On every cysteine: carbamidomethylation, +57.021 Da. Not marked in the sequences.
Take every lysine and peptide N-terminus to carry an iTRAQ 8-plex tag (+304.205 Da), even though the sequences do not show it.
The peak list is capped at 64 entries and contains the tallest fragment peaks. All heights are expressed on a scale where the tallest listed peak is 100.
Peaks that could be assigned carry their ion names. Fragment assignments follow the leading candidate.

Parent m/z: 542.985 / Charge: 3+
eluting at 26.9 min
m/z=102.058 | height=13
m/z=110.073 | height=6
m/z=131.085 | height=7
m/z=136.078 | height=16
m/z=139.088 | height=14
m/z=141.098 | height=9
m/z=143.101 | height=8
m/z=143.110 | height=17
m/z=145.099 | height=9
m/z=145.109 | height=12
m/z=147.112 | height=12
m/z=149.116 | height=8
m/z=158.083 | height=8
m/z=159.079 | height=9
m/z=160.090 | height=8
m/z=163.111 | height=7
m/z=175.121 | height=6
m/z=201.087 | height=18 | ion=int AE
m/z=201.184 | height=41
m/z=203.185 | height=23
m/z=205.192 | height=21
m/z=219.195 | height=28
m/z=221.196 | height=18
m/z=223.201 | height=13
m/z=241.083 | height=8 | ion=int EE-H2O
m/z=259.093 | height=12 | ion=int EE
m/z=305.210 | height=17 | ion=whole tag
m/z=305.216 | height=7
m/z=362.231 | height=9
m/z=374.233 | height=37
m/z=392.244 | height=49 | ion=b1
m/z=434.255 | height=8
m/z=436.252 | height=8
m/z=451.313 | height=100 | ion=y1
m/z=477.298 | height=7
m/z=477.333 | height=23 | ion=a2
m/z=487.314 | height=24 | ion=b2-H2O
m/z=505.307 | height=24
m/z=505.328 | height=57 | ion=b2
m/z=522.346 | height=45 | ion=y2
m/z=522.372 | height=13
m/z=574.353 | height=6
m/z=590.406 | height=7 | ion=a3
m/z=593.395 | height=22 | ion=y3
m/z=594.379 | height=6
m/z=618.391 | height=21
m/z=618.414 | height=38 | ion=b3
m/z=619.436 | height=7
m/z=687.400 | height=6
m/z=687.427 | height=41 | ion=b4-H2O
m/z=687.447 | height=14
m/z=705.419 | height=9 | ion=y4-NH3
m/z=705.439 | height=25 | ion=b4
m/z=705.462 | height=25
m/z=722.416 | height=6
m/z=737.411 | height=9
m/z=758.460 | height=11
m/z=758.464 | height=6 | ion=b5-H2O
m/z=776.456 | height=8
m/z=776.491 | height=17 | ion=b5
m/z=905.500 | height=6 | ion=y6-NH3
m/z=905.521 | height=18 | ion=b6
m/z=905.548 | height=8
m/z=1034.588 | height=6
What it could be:
* SLLSAEEAAK	99%
Modified residues: only the fixed ones
Theoretical neutral mass: 1625.9450 Da
Intensity explained: 49%
Cleavages seen: 9 of 9
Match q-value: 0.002
From protein: Staphylococcal nuclease domain-containing protein (SND1, A0ABI7WSD9)
Organism: Felis catus
Measured neutral mass: 1625.933 Da
Order not shown by the fragments: none

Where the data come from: Species: Felis catus. The sample: time: 7 days post-infection. Proteolytic enzyme: trypsin. The peptides were measured on TripleTOF 5600.